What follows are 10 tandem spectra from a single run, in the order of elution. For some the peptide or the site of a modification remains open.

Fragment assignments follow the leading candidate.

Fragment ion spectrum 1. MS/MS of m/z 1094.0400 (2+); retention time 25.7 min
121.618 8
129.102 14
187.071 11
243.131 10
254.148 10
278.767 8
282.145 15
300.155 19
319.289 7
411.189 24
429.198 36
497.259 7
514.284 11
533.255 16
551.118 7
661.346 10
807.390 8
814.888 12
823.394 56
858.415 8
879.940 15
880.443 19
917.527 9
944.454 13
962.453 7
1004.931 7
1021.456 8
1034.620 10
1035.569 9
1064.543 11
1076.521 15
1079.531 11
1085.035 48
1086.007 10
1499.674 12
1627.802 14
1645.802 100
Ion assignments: 129.10 (y1-H2O) | 187.07 (b2) | 243.13 (int(LE)) | 282.15 (b3-H2O) | 300.16 (b3) | 411.19 (b4-H2O) | 429.20 (b4) | 533.26 (y4) | 661.35 (y5) | 814.89 (y13-NH3^2+) | 823.39 (y13^2+) | 879.94 (y14^2+) | 880.44 (y14^2+ isotope) | 917.53 (y7) | 944.45 (y15^2+) | 1085.04 (parent-H2O^2+) | 1627.80 (y13-H2O) | 1645.80 (y13)
Sequence: EGLELPEDEEEKKKQEEK (confidence 0.90)

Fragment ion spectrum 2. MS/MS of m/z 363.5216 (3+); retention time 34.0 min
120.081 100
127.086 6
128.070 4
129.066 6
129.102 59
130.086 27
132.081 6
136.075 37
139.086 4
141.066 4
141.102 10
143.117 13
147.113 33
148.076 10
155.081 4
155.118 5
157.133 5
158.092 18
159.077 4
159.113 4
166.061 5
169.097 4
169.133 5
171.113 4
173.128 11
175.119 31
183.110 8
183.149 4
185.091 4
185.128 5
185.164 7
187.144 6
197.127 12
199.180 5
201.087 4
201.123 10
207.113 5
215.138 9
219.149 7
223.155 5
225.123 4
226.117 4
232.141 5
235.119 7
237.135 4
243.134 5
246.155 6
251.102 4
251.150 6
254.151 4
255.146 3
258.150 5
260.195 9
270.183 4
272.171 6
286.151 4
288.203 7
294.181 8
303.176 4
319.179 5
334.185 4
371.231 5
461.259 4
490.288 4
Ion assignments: nothing assigned
Sequence: none found

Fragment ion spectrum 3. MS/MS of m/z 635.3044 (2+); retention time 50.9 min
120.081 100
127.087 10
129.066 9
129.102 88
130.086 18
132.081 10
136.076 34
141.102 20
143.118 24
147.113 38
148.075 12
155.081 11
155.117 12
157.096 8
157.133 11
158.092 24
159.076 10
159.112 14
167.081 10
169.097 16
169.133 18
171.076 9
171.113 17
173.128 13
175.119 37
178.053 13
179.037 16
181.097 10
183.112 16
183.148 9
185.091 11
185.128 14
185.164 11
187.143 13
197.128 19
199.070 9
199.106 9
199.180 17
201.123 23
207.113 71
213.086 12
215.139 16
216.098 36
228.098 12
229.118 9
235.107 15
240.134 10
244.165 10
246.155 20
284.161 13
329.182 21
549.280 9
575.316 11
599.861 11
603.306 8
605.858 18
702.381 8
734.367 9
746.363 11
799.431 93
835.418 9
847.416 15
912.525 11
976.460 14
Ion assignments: nothing assigned
Sequence: no confident match

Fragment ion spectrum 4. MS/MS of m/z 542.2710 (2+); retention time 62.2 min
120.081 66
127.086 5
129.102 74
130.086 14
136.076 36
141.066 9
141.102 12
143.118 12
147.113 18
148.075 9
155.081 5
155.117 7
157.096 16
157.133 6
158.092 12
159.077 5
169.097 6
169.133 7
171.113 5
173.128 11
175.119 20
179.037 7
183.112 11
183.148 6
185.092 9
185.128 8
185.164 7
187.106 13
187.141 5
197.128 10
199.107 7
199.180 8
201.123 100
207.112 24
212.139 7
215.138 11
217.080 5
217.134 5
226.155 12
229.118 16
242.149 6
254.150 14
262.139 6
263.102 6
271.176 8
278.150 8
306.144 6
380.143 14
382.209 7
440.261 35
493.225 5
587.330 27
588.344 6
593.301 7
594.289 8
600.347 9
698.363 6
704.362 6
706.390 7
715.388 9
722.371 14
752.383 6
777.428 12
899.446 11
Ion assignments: 120.08 (F immonium) | 129.10 (y1-H2O) | 130.09 (y1-NH3) | 136.08 (Y immonium) | 147.11 (y1) | 157.10 (a2) | 185.09 (b2) | 262.14 (y2) | 752.38 (y6) | 899.45 (y7)
Sequence: SPFEVYVDK (confidence 0.85)

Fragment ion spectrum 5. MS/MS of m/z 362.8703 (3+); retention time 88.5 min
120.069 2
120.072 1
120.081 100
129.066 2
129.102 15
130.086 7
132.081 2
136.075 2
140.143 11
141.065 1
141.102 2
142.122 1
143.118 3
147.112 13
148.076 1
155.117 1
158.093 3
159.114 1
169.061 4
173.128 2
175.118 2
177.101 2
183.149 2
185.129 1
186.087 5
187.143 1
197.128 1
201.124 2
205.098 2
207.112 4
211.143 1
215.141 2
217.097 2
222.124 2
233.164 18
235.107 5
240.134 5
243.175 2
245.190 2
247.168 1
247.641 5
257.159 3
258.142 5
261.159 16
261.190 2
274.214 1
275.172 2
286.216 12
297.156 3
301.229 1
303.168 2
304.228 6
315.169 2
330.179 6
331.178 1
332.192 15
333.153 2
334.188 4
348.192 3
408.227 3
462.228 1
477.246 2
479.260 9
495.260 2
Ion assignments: 120.08 (F immonium) | 129.10 (y1-H2O) | 130.09 (y1-NH3) | 147.11 (y1) | 158.09 (int(GQ-CO)) | 173.13 (int(SL-CO)) | 177.10 (int(FG-CO)) | 186.09 (int(GQ)) | 201.12 (int(SL)) | 205.10 (int(FG)) | 207.11 (int(FS-CO)) | 217.10 (int(FS-H2O)) | 233.16 (a2) | 235.11 (int(FS)) | 240.13 (y4^2+) | 257.16 (y2-H2O) | 258.14 (y2-NH3) | 261.16 (b2) | 275.17 (y2) | 315.17 (y3-NH3) | 330.18 (int(LFS-H2O)) | 331.18 (int(LFS-H2O) isotope) | 332.19 (y3) | 333.15 (int(FGQ)) | 348.19 (int(LFS)) | 408.23 (b3) | 477.25 (b4-H2O) | 479.26 (y4) | 495.26 (b4)
Sequence: FLFSLFGQK (confidence 0.99)

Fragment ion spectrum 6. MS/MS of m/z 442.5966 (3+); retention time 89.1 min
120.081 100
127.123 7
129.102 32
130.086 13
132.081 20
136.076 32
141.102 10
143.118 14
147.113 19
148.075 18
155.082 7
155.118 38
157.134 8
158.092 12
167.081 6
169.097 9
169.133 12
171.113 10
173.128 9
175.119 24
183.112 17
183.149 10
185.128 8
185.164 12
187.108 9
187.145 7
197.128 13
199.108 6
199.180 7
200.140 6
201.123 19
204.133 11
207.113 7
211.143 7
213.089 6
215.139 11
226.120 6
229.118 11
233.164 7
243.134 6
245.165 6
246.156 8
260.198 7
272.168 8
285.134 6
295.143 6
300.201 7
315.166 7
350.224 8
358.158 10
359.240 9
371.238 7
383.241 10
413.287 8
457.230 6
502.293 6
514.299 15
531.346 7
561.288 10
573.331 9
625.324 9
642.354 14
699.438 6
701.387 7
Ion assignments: 129.10 (y1-H2O) | 130.09 (y1-NH3) | 147.11 (y1) | 260.20 (y2) | 350.22 (y7^2+) | 358.16 (b3) | 457.23 (b4) | 531.35 (y5) | 699.44 (y7)
Sequence: EDLVVAPAGITLK (confidence 0.90)

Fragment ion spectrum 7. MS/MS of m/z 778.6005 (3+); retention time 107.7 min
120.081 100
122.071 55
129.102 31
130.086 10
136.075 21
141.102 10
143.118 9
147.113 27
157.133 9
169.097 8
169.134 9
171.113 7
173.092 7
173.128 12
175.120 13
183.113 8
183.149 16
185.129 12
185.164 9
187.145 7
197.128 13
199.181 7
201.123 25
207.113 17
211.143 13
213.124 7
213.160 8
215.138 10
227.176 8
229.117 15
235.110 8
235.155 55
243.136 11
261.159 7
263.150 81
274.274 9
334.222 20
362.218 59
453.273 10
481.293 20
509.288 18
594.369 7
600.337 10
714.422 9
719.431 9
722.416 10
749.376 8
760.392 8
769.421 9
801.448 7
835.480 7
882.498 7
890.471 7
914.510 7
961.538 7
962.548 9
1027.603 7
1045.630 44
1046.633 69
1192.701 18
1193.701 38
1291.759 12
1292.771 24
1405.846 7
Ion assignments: nothing assigned
Sequence: not identified

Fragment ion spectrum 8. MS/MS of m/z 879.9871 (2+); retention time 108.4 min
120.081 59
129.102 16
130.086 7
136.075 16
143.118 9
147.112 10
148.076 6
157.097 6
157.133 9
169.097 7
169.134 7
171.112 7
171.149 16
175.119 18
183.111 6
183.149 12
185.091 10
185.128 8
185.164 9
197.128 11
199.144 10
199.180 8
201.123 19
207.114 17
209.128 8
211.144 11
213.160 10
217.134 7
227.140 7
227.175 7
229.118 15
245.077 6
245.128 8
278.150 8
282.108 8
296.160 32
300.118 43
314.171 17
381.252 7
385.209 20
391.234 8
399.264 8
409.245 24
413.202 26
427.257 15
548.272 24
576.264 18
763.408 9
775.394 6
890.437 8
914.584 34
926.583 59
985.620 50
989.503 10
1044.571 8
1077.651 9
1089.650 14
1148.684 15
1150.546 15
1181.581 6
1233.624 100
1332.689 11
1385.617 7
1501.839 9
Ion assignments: nothing assigned
Sequence: unidentified

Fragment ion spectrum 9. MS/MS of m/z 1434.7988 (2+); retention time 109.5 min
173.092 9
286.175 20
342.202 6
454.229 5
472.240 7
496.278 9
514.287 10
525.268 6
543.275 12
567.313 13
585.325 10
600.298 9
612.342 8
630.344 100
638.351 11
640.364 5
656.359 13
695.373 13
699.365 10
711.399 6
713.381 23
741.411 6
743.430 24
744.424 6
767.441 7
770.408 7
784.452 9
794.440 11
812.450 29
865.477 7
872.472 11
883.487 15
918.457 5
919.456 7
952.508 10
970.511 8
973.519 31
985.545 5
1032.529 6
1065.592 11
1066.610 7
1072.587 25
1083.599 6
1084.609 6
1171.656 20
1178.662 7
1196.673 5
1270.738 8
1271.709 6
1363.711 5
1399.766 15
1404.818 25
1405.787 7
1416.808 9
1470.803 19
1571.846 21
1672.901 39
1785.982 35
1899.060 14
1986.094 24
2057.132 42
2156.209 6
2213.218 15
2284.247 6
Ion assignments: 173.09 (b2) | 286.18 (b3) | 342.20 (int(LLD)) | 496.28 (b5-H2O) | 514.29 (b5) | 567.31 (b6-H2O) | 585.33 (b6) | 630.34 (y5) | 638.35 (b7-H2O) | 656.36 (b7) | 695.37 (b8-H2O) | 713.38 (b8) | 743.43 (y6) | 744.42 (y6 isotope) | 784.45 (a9) | 794.44 (b9-H2O) | 812.45 (b9) | 865.48 (b10-H2O) | 872.47 (y7) | 883.49 (b10) | 952.51 (b11-H2O) | 970.51 (b11) | 973.52 (y8) | 1065.59 (b12-H2O) | 1066.61 (b12-H2O isotope) | 1072.59 (y9) | 1083.60 (b12) | 1084.61 (b12 isotope) | 1171.66 (y10) | 1399.77 (y12) | 1470.80 (y13) | 1571.85 (y14) | 1672.90 (y15) | 1785.98 (y16) | 1899.06 (y17) | 1986.09 (y18) | 2057.13 (y19) | 2156.21 (y20) | 2213.22 (y21) | 2284.25 (y22)
Sequence: TALLDAAGVASLLTTAEVVVTEIPKEEK (confidence 0.99)

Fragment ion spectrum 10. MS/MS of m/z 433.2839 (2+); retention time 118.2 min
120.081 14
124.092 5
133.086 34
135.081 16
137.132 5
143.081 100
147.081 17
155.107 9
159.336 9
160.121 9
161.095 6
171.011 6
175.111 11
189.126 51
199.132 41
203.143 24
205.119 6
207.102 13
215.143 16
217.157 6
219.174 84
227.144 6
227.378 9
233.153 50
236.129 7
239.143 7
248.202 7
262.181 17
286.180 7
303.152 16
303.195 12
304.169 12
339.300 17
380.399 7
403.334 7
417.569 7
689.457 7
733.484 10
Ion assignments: 215.14 (b2)
Sequence: TLLLLHR (confidence 0.30); TLILLHR (confidence 0.30)
I/L variants: identical fragment masses.

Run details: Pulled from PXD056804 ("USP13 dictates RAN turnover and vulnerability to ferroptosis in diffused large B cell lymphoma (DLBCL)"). The sample analysed here came from Homo sapiens. The sample: strain: HEK293T; material: cells; genotype: empty vector; medium: DMEM with 10% fetal bovine serum; time: 48 h after transfection. For digestion, trypsin was used. Instrument and fragmentation method: Q Exactive, HCD.